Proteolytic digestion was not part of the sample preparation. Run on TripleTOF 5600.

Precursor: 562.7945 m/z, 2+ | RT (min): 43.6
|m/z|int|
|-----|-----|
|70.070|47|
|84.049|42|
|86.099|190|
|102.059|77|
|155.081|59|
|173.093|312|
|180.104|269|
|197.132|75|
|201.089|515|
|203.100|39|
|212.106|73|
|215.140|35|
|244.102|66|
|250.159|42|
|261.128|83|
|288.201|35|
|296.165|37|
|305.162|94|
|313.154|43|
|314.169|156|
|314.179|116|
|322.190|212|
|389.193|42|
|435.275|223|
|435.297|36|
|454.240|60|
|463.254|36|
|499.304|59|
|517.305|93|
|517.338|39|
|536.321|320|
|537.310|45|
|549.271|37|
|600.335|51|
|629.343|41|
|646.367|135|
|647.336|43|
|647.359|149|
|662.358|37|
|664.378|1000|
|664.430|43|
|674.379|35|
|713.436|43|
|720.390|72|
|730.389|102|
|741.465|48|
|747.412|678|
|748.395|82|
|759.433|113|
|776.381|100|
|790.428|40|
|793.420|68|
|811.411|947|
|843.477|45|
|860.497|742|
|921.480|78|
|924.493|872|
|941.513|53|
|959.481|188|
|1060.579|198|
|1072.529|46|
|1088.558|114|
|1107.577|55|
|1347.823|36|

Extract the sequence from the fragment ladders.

Precursor neutral mass is 1123.574 Da (m/z 562.7945, charge state 2+).

Beginning at water plus a proton (19.018), read the y ions from the C-terminus:
y2 322.190: +303.172 = a gap that could be F + R
y3 435.275: +113.085 = L/I
y4 536.321: +101.046 = T
y5 664.378: +128.057 = Q
y6 811.411: +147.033 = M(+15.99)
y7 924.493: +113.082 = L/I
What remains between the final y ion and the whole peptide (MH+)? 200.09 = a gap that could be A + E

The b series goes from the N-terminus, and its starting value is a proton (1.007):
b2 201.089: +200.082 = a gap that could be A + E, or C + P
b3 314.169: +113.080 = L/I
b ion 959.481: +645.312 = a stretch that the mass alone does not identify
Interval from the last b ion to the full peptide (MH+ less H2O): 147.09 = F

Between the cleavages of b 959.481 and y 322.190, by the precursor mass: 156.08 = R

What the steps support is <gap 200.082>LM(ox)QTLRF; they leave the rest open. Any L could be I.

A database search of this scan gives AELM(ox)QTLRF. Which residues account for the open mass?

Gap 200.082 -> AE (200.080)
Whole peptide: calculated 1123.570 Da, measured 1123.574.

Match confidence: 99%
Labelled peaks:
- 322.190: y2
- 435.275: y3
- 536.321: y4
- 664.378: y5
- 811.411: y6
- 924.493: y7
- 201.089: b2
- 314.169: b3
- 959.481: b8
- 305.162: y2-NH3
- 646.367: y5-H2O
- 647.359: y5-NH3
- 747.412: y6-CH4SO
- 860.497: y7-CH4SO
- 454.240: y7-NH3++
- 296.165: b3-H2O
- 173.093: a2
- 215.140: int TL
- 261.128: int LM(ox)
- 86.099: immonium L/I